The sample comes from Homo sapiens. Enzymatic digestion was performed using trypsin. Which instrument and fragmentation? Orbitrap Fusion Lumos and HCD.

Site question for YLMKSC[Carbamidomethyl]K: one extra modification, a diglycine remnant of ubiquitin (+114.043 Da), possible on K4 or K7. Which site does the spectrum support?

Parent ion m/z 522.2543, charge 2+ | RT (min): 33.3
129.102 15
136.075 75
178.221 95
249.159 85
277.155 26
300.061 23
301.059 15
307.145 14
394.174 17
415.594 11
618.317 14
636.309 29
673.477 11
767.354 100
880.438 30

The modification is assigned to K4: YLMK[GG]SC[Carbamidomethyl]K. Judged by y2 at 307.145 and y3 at 394.174, the fit is to K4 and not to K7.

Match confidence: firm
Identified fragments: 767.354 [y5]; 249.159 [a2]; 136.075 [imm. Y]; 880.438 [y6]; 636.309 [y4]; 277.155 [b2]; 394.174 [y3]; 129.102 [y1-H2O]; 307.145 [y2]